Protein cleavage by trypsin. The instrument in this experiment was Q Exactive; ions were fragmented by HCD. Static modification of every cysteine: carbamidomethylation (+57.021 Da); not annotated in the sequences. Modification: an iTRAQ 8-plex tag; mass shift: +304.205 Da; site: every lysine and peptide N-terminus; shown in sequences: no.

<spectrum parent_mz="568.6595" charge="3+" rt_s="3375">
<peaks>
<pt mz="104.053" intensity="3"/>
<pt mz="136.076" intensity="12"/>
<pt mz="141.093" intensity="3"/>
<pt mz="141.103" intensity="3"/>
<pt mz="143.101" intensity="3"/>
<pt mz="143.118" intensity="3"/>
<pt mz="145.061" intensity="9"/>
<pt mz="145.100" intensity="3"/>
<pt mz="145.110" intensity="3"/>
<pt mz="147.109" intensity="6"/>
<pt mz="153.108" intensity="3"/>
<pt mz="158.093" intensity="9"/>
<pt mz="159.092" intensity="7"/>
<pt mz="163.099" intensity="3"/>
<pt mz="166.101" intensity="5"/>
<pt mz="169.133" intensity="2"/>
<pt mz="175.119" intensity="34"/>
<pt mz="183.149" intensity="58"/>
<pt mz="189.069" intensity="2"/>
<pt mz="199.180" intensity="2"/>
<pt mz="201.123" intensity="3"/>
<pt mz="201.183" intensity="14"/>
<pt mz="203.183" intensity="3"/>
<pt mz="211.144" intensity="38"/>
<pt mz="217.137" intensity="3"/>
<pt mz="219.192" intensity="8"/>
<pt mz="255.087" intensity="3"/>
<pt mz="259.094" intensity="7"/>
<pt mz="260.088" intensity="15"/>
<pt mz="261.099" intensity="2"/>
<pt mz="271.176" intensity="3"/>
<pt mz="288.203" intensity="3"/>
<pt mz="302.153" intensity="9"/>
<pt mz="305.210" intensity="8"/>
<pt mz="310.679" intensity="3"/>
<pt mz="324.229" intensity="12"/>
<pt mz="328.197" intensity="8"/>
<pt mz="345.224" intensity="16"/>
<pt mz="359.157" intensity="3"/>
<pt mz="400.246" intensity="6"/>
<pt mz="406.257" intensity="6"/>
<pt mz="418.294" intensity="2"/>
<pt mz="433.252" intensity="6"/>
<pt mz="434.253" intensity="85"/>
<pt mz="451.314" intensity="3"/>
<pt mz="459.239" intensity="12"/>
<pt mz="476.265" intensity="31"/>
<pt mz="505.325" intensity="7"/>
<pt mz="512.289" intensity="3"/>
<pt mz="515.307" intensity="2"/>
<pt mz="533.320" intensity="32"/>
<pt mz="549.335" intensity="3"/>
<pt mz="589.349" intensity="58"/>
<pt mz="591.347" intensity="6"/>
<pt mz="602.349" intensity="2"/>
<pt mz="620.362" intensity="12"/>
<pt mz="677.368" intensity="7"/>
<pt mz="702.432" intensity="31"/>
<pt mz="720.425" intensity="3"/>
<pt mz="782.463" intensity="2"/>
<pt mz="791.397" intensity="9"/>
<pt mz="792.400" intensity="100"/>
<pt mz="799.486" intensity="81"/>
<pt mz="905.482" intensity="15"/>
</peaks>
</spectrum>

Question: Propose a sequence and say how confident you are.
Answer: EVSGDLPIIMGIR
Probability: 99%

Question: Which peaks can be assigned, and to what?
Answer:
104.05	imm. M
145.06	internal SG
158.09	y1-NH3
175.12	y1
183.15	internal LP-CO
189.07	internal MG
211.14	internal LP
260.09	internal SGD
271.18	y2-NH3
288.20	y2
302.15	internal IMG
305.21	whole tag
324.23	internal LPI
328.20	y3-NH3
345.22	y3
359.16	internal VSGD
400.25	y7(2+)
406.26	a1
434.25	b1
459.24	y4-NH3
476.27	y4
505.33	a2
512.29	internal PIIMG
515.31	b2-H2O
533.32	b2
589.35	y5
602.35	b3-H2O
620.36	b3
677.37	b4
702.43	y6
782.46	y7-NH3
792.40	b5
799.49	y7
905.48	b6